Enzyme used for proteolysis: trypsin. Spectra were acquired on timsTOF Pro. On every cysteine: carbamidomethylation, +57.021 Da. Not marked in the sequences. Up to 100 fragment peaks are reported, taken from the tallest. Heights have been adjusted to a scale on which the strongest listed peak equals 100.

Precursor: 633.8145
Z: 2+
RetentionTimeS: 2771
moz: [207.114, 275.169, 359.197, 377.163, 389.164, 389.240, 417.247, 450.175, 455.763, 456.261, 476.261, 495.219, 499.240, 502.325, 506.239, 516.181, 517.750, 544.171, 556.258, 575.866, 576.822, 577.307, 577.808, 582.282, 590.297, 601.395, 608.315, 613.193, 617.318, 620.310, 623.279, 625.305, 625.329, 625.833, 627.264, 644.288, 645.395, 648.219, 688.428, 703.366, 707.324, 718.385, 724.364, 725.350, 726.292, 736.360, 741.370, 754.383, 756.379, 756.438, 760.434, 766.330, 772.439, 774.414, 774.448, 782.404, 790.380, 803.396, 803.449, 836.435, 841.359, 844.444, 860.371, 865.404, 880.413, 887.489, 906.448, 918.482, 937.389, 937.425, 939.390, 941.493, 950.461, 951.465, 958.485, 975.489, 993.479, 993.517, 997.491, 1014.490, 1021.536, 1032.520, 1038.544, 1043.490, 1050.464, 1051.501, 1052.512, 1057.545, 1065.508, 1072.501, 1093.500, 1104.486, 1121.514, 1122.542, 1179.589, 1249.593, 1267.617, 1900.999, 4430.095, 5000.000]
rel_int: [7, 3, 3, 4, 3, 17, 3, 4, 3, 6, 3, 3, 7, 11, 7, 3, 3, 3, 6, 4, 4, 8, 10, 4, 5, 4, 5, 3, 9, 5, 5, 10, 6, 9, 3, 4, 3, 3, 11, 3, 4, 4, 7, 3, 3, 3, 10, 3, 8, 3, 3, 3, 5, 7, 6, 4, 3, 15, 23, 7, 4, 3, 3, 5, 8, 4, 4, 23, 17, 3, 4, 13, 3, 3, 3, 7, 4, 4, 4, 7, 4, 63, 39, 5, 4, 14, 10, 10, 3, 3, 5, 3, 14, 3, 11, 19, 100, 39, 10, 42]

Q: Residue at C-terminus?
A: Lysine (K)

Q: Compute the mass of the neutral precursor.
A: 1265.614 Da, from (m/z − 1.00728) × 2.

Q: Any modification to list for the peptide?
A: No modifications to list.

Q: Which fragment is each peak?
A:
ion	m/z
y_3	389.240
y_4	502.325
y_5	601.395
y_6	688.428
y_7	803.449
y_8	918.482
y_9	1032.520
y_10	1179.589
y_10++	590.297
b_6-H2O	648.219
b_8-H2O	860.371
a_2	207.114
precursor-NH3++	625.305

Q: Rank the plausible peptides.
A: SFNDDSVLLEK, 99%

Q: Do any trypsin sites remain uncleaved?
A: Count: 0.